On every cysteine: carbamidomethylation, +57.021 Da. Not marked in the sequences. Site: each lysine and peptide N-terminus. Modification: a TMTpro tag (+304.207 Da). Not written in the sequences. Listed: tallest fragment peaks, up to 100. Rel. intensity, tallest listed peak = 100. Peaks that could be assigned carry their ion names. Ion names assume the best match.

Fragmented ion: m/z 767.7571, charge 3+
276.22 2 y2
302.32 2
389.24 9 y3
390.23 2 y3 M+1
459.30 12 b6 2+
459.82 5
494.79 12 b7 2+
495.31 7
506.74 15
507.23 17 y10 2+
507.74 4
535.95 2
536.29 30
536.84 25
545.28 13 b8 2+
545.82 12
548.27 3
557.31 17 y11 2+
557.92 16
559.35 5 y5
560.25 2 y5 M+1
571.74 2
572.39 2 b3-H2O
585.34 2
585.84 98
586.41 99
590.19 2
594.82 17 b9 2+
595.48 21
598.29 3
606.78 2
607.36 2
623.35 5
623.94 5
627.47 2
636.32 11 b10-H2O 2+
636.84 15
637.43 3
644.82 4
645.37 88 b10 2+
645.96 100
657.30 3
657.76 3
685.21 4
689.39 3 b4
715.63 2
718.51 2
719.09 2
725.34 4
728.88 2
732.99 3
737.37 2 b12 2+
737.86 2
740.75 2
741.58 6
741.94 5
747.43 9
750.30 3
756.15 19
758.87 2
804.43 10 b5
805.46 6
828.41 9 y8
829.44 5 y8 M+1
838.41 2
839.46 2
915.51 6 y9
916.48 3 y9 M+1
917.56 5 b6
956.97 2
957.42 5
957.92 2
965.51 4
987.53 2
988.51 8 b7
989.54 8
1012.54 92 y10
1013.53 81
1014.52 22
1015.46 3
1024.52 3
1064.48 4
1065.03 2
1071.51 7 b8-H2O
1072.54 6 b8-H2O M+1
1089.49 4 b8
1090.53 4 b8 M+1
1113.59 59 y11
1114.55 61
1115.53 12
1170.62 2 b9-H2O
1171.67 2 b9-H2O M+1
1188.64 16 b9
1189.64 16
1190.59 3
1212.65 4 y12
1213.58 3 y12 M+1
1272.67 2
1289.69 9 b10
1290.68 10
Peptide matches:
1. DLGVDLATVTPSGPDGIITR | near certain
Formula: C94[13C]7H170N24[15N]2O34
Theoretical neutral mass: 2300.2548 Da
Cleavages seen: 12 of 19
Protein match: Dihydrolipoamide acetyltransferase component of pyruvate dehydrogenase complex (KY5_4135, A0A291QCG1)
Protein positions: 189-208
Stretches of unproven order: D1-V4, G13-D15, G16-I17, T19-R20

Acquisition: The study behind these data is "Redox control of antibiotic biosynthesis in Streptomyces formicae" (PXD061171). The biological material was derived from Streptomyces formicae. Recorded for this sample: material: whole-cell biomass; medium: SFM agar; time: 5 days growth. Protein digestion was performed with trypsin. Instrument: Orbitrap Eclipse, CID. Fragment masses are of low resolution, good to about 0.5 m/z.